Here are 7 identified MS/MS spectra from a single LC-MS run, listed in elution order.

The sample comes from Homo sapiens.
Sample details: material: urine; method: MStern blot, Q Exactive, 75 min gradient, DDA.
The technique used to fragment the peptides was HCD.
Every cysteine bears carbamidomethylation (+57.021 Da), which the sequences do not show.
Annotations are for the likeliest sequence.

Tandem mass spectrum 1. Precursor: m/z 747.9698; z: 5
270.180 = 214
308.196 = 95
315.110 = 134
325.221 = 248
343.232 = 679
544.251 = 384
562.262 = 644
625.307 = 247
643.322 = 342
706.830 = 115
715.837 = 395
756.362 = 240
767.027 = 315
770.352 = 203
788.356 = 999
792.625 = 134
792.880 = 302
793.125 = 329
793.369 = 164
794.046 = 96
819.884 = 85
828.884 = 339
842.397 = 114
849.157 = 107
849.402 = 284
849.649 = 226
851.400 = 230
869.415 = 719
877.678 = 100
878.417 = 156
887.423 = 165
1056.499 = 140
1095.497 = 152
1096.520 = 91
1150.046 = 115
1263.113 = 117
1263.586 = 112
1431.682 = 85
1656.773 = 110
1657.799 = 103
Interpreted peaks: {"int PGC": 315.110, "b3-H2O": 325.221, "b3": 343.232, "y5-H2O": 544.251, "y5": 562.262, "int PGCTKV": 643.322, "y13-H2O^2+": 706.830, "y13^2+": 715.837, "y21^3+": 767.027, "y7-H2O": 770.352, "y7": 788.356, "y15-H2O^2+": 819.884, "y15^2+": 828.884, "y23^3+": 842.397, "y8-H2O": 869.415, "y16^2+": 878.417, "y8": 887.423, "y29^3+": 1056.499, "y21^2+": 1150.046, "y15": 1656.773}
Proposed peptide: TKIPEPGCTKVPEPGCTKVPEPGCTKVPEPGCTK
Confidence: 90%
Alternative assignments: none found
Molecular formula: C159H263N43O52S4 | Share of listed intensity explained: 65% | Bonds covered: 10 of 33 | Protein: Small proline-rich protein 3 (SPRR3, Q9UBC9)

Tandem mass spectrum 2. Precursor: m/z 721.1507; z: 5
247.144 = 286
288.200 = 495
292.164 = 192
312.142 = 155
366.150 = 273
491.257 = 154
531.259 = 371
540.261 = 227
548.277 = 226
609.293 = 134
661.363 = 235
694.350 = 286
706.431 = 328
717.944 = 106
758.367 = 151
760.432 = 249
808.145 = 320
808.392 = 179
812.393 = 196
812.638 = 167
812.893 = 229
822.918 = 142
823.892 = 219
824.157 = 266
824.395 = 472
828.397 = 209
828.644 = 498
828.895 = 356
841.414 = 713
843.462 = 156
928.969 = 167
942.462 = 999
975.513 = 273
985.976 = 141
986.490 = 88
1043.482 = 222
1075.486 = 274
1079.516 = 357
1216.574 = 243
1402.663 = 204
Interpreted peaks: {"y2": 288.200, "b2": 292.164, "y8-H2O^2+": 531.259, "y8^2+": 540.261, "y5": 694.350, "y11^2+": 758.367, "b7-NH3": 808.392, "y6-NH3": 824.395, "y6": 841.414, "y7": 942.462, "y16-CH4SO^2+": 1043.482, "y16^2+": 1075.486, "y8": 1079.516, "y9": 1216.574, "y10": 1402.663}
Proposed peptide: KYPIEHGIITNWDDM(+15.99)EKIWHHTFYNELR
Confidence: 90%
Alternative assignments: none found
Molecular formula: C166H237N43O46S | Share of listed intensity explained: 49% | Bonds covered: 10 of 27

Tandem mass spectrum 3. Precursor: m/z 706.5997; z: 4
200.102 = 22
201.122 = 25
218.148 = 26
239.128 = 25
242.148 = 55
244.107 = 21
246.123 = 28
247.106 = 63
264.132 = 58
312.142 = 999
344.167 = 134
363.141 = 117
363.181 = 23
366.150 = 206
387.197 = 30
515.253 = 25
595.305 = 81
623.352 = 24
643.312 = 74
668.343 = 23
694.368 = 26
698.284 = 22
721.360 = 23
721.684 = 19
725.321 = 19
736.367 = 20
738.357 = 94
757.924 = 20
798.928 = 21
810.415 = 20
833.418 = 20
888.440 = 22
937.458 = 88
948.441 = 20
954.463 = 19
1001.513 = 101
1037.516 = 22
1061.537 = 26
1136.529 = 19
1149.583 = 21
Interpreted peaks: {"y2-NH3": 201.122, "y2": 218.148, "a2": 264.132, "b3-H2O": 387.197, "b4-H2O": 515.253, "y5": 595.305, "b5-H2O": 643.312, "y6": 694.368, "y18^3+": 721.360, "int PFEDHV": 725.321, "y8": 937.458, "y17^2+": 1001.513}
Proposed peptide: QYLQQCPFEDHVKLVNEVTEFAK via the M+1 peak
Confidence: 90%
Alternative assignments: none found
Molecular formula: C127H192N32O39S | Share of listed intensity explained: 21% | Bonds covered: 6 of 22 | Protein: Albumin (ALB, P02768)

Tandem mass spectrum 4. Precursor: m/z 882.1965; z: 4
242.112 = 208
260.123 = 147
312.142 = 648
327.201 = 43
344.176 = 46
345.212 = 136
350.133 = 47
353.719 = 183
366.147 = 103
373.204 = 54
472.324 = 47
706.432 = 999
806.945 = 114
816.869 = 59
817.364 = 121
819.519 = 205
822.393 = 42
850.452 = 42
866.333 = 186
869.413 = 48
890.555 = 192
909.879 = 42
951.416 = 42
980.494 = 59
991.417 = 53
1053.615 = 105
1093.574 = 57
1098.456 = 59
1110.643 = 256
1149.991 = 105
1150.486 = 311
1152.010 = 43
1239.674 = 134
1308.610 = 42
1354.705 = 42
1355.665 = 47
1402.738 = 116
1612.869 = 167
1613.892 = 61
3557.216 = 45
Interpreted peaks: {"int TTG-H2O": 242.112, "int TTG": 260.123, "y6-NH3^2+": 345.212, "int YEG": 350.133, "y6^2+": 353.719, "int TTGI": 373.204, "y4": 472.324, "y6": 706.432, "y14^2+": 806.945, "y7": 819.519, "y8": 890.555, "y9": 1053.615, "y10": 1110.643, "y11": 1239.674, "y12": 1402.738, "y14": 1612.869}
Proposed peptide: (+42.01)-SGRTTGIVMDSGDGVTHTVPIYEGYALPHAILR
Confidence: 90%
Alternative assignments: none found
Molecular formula: C155H245N43O49S | Share of listed intensity explained: 57% | Bonds covered: 9 of 32

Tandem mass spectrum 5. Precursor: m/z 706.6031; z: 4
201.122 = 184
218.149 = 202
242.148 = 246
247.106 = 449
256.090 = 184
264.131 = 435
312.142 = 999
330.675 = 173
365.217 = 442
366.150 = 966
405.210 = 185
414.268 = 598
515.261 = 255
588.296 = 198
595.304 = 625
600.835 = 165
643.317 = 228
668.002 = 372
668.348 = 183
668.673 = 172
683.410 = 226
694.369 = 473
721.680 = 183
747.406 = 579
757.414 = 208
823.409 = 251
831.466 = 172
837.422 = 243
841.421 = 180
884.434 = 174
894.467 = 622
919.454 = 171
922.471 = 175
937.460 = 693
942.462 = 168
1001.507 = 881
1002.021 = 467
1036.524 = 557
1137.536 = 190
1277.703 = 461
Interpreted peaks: {"y2-NH3": 201.122, "y2": 218.149, "int LQ": 242.148, "a2": 264.131, "y3": 365.217, "b3": 405.210, "b4-H2O": 515.261, "y5": 595.304, "b5-H2O": 643.317, "y17^3+": 668.002, "y6": 694.369, "y13^2+": 757.414, "y7": 823.409, "y8-H2O": 919.454, "y8": 937.460, "y17^2+": 1001.507, "y9": 1036.524, "y11": 1277.703}
Proposed peptide: QYLQQCPFEDHVKLVNEVTEFAK via the M+1 peak
Confidence: 90%
Alternative assignments: none found
Molecular formula: C127H192N32O39S | Share of listed intensity explained: 48% | Bonds covered: 11 of 22 | Protein: Albumin (ALB, P02768)

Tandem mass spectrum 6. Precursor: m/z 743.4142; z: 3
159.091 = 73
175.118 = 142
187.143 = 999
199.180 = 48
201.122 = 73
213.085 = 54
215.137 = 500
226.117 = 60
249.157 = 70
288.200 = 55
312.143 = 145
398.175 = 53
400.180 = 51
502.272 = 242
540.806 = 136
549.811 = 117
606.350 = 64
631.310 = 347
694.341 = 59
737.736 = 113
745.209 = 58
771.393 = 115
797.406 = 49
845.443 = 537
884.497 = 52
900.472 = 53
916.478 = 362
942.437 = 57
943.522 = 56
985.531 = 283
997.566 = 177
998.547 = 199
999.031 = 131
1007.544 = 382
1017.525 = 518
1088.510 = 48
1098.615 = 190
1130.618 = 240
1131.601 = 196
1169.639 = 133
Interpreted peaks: {"a2": 187.143, "b2": 215.137, "y4": 502.272, "b9-H2O^2+": 540.806, "b9^2+": 549.811, "b10^2+": 606.350, "y5": 631.310, "prec-NH3^3+": 737.736, "y7": 845.443, "y8": 916.478, "b8": 985.531, "y17-H2O^2+": 998.547, "y17-NH3^2+": 999.031, "y17^2+": 1007.544, "y9": 1017.525, "b9": 1098.615, "y10": 1130.618}
Proposed peptide: TIEELRDKILTATIENNRV
Confidence: 90%
Alternative assignments: none found
Molecular formula: C95H166N28O33 | Share of listed intensity explained: 74% | Bonds covered: 8 of 18 | Protein: Keratin, type I cytoskeletal 13 (KRT13, P13646)

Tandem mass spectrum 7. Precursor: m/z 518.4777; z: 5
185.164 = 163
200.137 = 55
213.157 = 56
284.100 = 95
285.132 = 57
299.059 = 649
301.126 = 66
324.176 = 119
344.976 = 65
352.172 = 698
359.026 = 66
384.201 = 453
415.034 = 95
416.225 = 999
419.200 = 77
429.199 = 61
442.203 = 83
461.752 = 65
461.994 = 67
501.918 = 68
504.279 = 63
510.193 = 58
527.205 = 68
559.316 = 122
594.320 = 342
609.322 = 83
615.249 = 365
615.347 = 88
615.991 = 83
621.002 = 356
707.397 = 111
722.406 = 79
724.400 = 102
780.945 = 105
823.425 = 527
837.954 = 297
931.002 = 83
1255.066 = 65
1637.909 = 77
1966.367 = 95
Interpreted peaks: {"b4": 429.199, "b5-NH3": 527.205, "y5": 594.320, "y15^3+": 621.002, "y6": 722.406, "y12^2+": 724.400, "y13^2+": 780.945, "y14^2+": 837.954, "y15^2+": 931.002}
Proposed peptide: NGKEDAIWNLLRQAQEKFGKDK
Confidence: 90%
Alternative assignments: none found
Molecular formula: C114H182N34O35 | Share of listed intensity explained: 21% | Bonds covered: 7 of 21 | Protein: Lactotransferrin (LTF, P02788)